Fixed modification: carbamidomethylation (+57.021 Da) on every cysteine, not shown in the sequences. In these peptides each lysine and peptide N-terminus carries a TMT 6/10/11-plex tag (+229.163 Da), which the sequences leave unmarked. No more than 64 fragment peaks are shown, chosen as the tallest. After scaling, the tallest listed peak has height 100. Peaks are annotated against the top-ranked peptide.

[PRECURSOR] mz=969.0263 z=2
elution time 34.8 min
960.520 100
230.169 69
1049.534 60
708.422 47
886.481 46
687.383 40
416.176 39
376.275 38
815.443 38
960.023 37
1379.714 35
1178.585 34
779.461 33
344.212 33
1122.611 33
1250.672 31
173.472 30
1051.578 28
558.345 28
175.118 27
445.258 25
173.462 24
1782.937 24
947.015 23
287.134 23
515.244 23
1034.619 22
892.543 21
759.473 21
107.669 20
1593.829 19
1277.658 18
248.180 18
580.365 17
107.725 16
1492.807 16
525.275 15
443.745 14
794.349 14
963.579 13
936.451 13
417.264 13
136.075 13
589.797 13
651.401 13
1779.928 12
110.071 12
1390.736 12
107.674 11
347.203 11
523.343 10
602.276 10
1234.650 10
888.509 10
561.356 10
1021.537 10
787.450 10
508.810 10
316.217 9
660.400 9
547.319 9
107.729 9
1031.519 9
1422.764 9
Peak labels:
136.075	Y immonium
175.118	y1
230.169	intact tag
316.217	a1
344.212	b1
347.203	y3
417.264	a2
445.258	b2
547.319	y5
558.345	b3
660.400	y6
687.383	b4
759.473	y7
787.450	a5
815.443	b5
886.481	b6
888.509	y8
960.023	p-H2O^2+
960.520	p-NH3^2+
1031.519	b7-H2O
1049.534	b7
1051.578	y9
1122.611	y10
1178.585	b8
1250.672	y11
1277.658	b9
1379.714	y12
1390.736	b10
1492.807	y13
1593.829	y14
Candidate: NTLEQAYEVLSLATR
Confidence: confident
Competing matches: n/a
Molecular formula: C82[13C]4H142N21[15N]O28
Monoisotopic mass: 1936.0468 Da
Explained intensity: 57%
Bond coverage: 12 of 14
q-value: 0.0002
Protein: Adenosine deaminase-like protein (CTHT_0026590, G0S6L0)
Precursor neutral mass: 1936.038 Da
Stretches of unproven order: S11-L12, A13-T14

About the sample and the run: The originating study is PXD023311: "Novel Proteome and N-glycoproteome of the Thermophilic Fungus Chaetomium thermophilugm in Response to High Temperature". In terms of species, the sample is from Thermochaetoides thermophila. Digestion was done with trypsin. The mass spectrometer used was Q Exactive Plus, with HCD as the fragmentation method.